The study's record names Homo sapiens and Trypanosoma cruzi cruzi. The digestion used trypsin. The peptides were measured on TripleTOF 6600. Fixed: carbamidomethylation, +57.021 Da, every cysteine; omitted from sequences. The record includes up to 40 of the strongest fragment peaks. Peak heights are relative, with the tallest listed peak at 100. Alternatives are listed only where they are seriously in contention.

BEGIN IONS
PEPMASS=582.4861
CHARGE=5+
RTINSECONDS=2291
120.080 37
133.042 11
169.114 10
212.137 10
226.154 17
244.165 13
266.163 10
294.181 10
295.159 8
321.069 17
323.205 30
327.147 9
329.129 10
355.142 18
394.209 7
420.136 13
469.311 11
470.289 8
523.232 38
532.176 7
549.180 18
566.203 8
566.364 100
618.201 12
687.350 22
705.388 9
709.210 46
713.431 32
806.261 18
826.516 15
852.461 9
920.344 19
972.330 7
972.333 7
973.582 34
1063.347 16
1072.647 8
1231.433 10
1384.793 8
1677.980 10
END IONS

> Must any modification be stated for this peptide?
Nope.

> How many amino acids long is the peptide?
26 residues long.

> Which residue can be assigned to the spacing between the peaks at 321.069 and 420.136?
Delta = 99.067; match: valine (V) (residue mass 99.068).

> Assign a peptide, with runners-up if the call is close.
CCVECPPCPAPPVAGPSVFLFPPKPK
Match confidence: secure

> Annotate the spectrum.
y2 244.165, y4 469.311, y5 566.364, y6 713.431, y7 826.516, y8 973.582, y9 1072.647, y13 1384.793, y16 1677.980, b2 321.069, b3 420.136, b4 549.180, b5 709.210, b6 806.261, b8 1063.347, b10 1231.433, y2-18 226.154, a1 133.042, PPV internal 294.181, PPK internal 323.205, CPA internal 329.129, CPP internal 355.142, PPCPA internal 523.232, imm(F) 120.080

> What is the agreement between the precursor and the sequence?
Calc. m/z 582.4862, error -0.1 ppm.

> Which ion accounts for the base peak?
The ion at m/z 566.364 is y5, corresponding to the last 5 residues (PPKPK), charge 1+.

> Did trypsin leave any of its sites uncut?
Missed cleavages: none.

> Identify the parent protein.
Immunoglobulin heavy constant gamma 2 (IGHG2, P01859, Homo sapiens), residues 102 to 127.